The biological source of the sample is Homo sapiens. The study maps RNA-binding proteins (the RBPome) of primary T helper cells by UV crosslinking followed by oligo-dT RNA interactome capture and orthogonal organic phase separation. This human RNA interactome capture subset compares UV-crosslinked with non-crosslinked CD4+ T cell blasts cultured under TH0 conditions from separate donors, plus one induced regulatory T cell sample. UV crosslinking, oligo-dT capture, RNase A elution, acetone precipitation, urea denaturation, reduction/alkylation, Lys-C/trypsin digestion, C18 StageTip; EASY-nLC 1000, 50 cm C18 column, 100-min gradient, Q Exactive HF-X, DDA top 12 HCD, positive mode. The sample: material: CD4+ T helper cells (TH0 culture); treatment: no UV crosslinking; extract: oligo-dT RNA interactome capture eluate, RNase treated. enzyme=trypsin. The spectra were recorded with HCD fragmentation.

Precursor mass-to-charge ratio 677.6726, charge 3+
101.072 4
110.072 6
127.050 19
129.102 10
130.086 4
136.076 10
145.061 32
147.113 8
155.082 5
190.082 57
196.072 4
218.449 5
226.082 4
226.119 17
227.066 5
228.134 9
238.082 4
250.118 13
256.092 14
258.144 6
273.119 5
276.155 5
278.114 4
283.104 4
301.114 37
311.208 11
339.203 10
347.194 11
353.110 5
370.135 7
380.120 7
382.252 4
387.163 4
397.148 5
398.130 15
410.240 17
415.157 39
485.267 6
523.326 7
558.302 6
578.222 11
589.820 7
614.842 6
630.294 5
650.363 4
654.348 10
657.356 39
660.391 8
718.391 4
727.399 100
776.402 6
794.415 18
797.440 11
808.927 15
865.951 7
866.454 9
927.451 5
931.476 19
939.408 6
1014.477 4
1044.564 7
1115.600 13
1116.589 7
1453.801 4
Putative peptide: D[+57.0215]QNYPGAIAIHHPNVAEK
Certainty: 40%
Alternative assignments: [+57.0215]-DQNYPGAIAIHHPNVAEK (prob. 35%); another sequence or form (prob. 25%)
Same sequence; the site is what is uncertain.
Observed mass: 2029.996 Da
Ions assigned, taking the likeliest candidate: 727.399 y14 2+, 657.356 y6, 415.157 b3, 301.114 b2, 145.061 a1, 931.476 y8, 794.415 y7, 410.240 int. PGAIA, 226.119 int. PGA, 808.927 y15 2+, 398.130 b3-NH3, 1115.600 y10, 250.118 int. NY-CO, 578.222 b4, 347.194 y3, 339.203 int. PGAI, 136.076 immonium Y, 129.102 y1-H2O, 866.454 y16 2+ isotope, 147.113 y1, 1044.564 y9, 865.951 y16 2+, 523.326 int. PGAIAI, 110.072 immonium H, 614.842 y11 2+, 258.144 y2-H2O, 776.402 y7-H2O, 558.302 y10 2+, 276.155 y2, 397.148 b3-H2O, 155.082 int. PG, 273.119 a2, 718.391 y14-H2O 2+, 650.363 y12 2+, 387.163 a3, 130.086 y1-NH3, 1453.801 y14, 101.072 immonium Q, 283.104 b2-H2O, 278.114 int. NY